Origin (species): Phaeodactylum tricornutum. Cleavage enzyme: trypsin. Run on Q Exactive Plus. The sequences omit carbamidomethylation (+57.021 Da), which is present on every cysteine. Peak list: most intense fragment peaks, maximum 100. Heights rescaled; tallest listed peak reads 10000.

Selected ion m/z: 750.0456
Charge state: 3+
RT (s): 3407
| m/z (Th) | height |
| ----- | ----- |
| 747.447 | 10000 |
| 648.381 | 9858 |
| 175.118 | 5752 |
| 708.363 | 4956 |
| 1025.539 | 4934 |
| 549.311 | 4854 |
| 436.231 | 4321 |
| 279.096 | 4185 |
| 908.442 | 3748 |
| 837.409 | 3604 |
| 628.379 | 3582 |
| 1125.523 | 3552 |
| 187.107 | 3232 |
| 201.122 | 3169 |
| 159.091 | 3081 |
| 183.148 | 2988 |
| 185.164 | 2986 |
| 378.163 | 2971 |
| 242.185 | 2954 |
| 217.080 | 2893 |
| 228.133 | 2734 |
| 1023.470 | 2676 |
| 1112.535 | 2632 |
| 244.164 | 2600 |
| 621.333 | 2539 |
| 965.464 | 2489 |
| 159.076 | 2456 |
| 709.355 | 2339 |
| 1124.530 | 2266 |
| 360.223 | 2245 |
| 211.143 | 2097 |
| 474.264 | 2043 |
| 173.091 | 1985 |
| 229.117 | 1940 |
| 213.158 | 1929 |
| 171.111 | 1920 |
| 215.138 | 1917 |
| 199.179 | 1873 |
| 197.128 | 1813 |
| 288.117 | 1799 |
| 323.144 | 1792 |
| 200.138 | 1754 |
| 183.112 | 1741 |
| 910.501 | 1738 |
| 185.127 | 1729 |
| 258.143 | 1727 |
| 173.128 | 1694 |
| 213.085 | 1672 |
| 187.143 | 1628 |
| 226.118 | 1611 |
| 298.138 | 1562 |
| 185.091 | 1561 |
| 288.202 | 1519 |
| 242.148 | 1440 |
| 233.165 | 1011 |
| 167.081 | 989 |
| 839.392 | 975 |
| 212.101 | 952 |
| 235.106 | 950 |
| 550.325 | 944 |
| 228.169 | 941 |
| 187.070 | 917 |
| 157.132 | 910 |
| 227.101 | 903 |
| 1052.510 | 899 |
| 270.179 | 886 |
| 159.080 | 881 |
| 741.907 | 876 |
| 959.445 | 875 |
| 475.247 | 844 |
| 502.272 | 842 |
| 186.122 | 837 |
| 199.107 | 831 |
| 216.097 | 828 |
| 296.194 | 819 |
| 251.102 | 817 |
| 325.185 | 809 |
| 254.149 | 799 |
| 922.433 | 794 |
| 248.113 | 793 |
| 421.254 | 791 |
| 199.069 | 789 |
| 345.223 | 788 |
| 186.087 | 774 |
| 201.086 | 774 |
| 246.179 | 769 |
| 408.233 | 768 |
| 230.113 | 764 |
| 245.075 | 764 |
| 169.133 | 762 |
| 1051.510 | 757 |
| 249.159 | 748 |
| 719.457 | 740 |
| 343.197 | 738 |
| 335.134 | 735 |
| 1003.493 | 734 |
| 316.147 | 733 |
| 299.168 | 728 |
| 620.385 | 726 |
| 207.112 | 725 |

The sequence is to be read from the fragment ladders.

Converting the precursor at m/z 750.0456 (3+) to neutral mass gives 2247.115 Da.

From the C-terminus, the y series, with water plus one proton (19.018) as its origin:
y2 246.179: +227.161 = a gap that fits K + V (order open)
y3 360.223: +114.044 = N
y4 474.264: +114.041 = N
y5 621.333: +147.069 = F
y6 708.363: +87.030 = S
y7 837.409: +129.046 = E
y8 908.442: +71.033 = A
y9 1023.470: +115.028 = D
y10 1124.530: +101.060 = T
Subtracting the last y ion from MH+: 1123.59 = an unresolved gap

The b-ion series, read from the N-terminus, with a start of 1.007 (one proton):
b ion 323.144: +322.137 = an unresolved gap
b ion 436.231: +113.087 = L/I
b ion 549.311: +113.080 = L/I
b ion 648.381: +99.070 = V
b ion 747.447: +99.066 = V
b ion 910.501: +163.054 = Y
b ion 1025.539: +115.038 = D

Joining the ladders at b 1025.539 and y 1124.530: 99.06 = V

That gives (322.137 Da)LLVVYDVTDAESFNN(227.161 Da); these steps do not settle the rest. I and L are not distinguished.

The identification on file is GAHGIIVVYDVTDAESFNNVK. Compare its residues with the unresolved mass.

322.137 Da is GAHG, whose residues add up to 322.139.
227.161 Da is VK, whose residues add up to 227.163.
Peptide mass: 2247.117 Da (calculated).

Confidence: confident, 99%
Explained peaks:
  228.17 y2-H2O
  246.18 y2
  248.11 b3-H2O
  288.12 TDA internal
  298.14 DVT-H2O internal
  316.15 DVT internal
  323.14 b4
  343.20 y3-NH3
  360.22 y3
  378.16 VYD internal
  408.23 a5
  421.25 HGII internal
  436.23 b5
  474.26 y4
  549.31 b6
  620.39 a7
  621.33 y5
  648.38 b7
  708.36 y6
  719.46 a8
  747.45 b8
  837.41 y7
  908.44 y8
  910.50 b9
  1023.47 y9
  1025.54 b10
  1051.51 b20^2+
  1124.53 y10